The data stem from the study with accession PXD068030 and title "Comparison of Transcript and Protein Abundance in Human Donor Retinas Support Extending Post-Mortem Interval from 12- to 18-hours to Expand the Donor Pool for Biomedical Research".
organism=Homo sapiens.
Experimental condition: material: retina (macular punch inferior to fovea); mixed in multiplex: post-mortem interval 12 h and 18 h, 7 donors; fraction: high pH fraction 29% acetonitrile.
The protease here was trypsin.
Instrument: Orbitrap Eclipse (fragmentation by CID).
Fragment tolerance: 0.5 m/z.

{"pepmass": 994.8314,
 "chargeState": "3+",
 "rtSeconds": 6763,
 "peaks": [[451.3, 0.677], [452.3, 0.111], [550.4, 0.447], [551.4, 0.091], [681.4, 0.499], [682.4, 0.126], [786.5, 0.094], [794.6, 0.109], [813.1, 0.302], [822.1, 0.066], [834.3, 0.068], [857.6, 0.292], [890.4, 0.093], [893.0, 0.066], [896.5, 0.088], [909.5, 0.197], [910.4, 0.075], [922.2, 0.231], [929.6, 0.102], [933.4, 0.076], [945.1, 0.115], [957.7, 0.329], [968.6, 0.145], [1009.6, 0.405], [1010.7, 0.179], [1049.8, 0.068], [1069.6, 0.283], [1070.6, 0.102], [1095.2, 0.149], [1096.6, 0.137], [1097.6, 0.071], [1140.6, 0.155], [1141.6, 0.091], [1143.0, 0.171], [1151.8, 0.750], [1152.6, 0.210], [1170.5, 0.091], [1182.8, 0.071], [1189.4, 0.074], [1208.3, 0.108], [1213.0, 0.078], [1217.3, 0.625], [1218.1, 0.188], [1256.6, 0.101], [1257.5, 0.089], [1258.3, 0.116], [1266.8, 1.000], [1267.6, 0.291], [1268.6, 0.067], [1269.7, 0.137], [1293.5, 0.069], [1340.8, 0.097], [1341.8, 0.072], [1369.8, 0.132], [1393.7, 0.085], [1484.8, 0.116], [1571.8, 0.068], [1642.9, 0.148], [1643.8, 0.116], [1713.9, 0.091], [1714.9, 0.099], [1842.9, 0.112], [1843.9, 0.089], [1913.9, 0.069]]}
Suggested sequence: [+304.2071]-SIEDFISC[+57.0215]LDSAAEAC[+57.0215]DIMVK[+304.2071]
Certainty: 99%
Molecular formula: C115[13C]14H210N26[15N]4O43S3; Monoisotopic mass: 2981.4681 Da; Share of listed intensity explained: 81%; Taxon: Homo sapiens; Measured neutral mass: 2981.472 Da
Explained peaks:
451.3	y1
550.4	y2
681.4	y3
794.6	y4
909.5	y5
1069.6	y6
1140.6	y7
1269.7	y8
1340.8	y9
896.5	b5
1009.6	b6
1096.6	b7
1256.6	b8
1369.8	b9
1484.8	b10
1571.8	b11
786.5	b11^2
1642.9	b12
822.1	b12^2
1713.9	b13
857.6	b13^2
1842.9	b14
922.2	b14^2
1913.9	b15
957.7	b15^2
1095.2	b17^2
1151.8	b18^2
1217.3	b19^2
1266.8	b20^2
1393.7	y10-H2O
813.1	b12-H2O^2
1208.3	b19-H2O^2
452.3	y1 isotope
551.4	y2 isotope
682.4	y3 isotope
910.4	y5 isotope
1010.7	b6 isotope
1070.6	y6 isotope
1097.6	b7 isotope
1141.6	y7 isotope
1257.5	b8 isotope
1341.8	y9 isotope
1643.8	b12 isotope
1714.9	b13 isotope
1843.9	b14 isotope